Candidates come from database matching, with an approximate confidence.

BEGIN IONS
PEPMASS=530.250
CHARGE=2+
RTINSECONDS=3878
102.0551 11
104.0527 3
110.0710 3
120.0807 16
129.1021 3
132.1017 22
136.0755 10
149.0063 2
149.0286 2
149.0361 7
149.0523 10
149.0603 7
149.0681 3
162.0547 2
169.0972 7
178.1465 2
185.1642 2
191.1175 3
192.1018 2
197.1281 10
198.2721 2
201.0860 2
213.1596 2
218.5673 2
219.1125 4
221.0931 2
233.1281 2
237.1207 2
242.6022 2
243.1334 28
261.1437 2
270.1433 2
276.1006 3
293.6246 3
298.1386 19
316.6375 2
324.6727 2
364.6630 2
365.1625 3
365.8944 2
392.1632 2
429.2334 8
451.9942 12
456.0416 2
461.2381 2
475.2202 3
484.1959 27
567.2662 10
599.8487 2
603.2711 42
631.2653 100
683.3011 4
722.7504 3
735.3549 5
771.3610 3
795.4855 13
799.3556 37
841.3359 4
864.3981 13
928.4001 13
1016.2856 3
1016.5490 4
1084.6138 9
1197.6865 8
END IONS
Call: HAM[+15.9949]QFPAEL
Posterior probability: 0.98
PTMs: oxidation on M3 | Monoisotopic mass: 1058.4855 Da | Bond coverage: 5 of 8 | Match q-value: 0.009 | Protein match: Adhesion G-protein coupled receptor G5 (ADGRG5, Q8IZF4) | Order not shown by the fragments: H1-Q4
Explained peaks:
ion	m/z
b5	631.2653
a5	603.2711
b7	799.3556
y2-18	243.1334
b4	484.1959
y1	132.1017
int(PAE)	298.1386
immonium F	120.0807
b8	928.4001
b8-64	864.3981
immonium E	102.0551
b5-64	567.2662
y4	429.2334
int(PA)	169.0972
b7-64	735.3549
a7	771.3610
int(M[+15.9949]Q)	276.1006
immonium H	110.0710
immonium M	104.0527
b6^2	364.6630
y2	261.1437
b4^2	242.6022
int(AE)	201.0860

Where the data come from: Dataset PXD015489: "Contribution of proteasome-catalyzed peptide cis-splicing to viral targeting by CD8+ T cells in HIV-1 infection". The sample was prepared from Homo sapiens. Experimental condition: strain: CD4.221 HLA-C*03:03 transfectant; material: B cell line cells; treatment: HIV-1 NL4-3 infection; extract: HLA class I-bound peptides (W6/32 immunoprecipitation). Note that the peptides were measured with no protease digestion. The experiment used Orbitrap Fusion Lumos as its mass spectrometer.